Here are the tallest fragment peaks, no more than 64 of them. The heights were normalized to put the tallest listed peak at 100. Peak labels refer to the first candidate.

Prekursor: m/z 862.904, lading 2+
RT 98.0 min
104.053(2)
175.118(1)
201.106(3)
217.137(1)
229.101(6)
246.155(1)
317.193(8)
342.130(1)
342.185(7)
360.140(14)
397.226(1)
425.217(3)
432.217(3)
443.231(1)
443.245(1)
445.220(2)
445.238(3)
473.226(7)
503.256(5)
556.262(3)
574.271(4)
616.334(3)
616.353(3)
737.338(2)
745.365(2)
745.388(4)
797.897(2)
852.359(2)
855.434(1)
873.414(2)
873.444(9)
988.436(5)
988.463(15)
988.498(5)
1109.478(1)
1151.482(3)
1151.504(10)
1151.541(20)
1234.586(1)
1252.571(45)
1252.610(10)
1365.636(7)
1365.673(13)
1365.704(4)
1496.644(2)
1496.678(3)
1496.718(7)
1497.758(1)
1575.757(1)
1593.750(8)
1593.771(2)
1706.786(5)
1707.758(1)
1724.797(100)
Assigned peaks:
  175.12 y1+
  246.16 y2+
  317.19 y3+
  432.22 y4+
  503.26 y5+
  616.33 y6+
  745.39 y7+
  873.44 y8+
  988.46 y9+
  1151.54 y10+
  1252.57 y11+
  1365.67 y12+
  1496.72 y13+
  1593.75 y14+
  229.10 b2+
  360.14 b3+
  473.23 b4+
  574.27 b5+
  737.34 b6+
  852.36 b7+
  1109.48 b9+
  855.43 y8-H2O+
  1234.59 y11-H2O+
  1575.76 y14-H2O+
  342.13 b3-H2O+
  556.26 b5-H2O+
  201.11 a2+
  1724.80 prec+
  342.19 internal PML
  443.23 internal PMLT
  104.05 Imm-M
Peptide candidates:
  MPMLTYDQELADAAR (very strong)
Formula: C73H117N19O25S2
Calculated mass: 1723.7909 Da
Matched intensity: 80%
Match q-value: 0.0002
Species: Fasciola hepatica
Precursor neutral mass: 1723.793 Da

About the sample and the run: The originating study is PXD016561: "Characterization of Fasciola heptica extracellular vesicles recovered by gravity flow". The sample was sourced from Fasciola hepatica. Sample details: material: extracellular vesicles from excretory-secretory products; time: adult stage, 5 h culture; extract: gravity flow dialysis isolation. Protein cleavage by trypsin.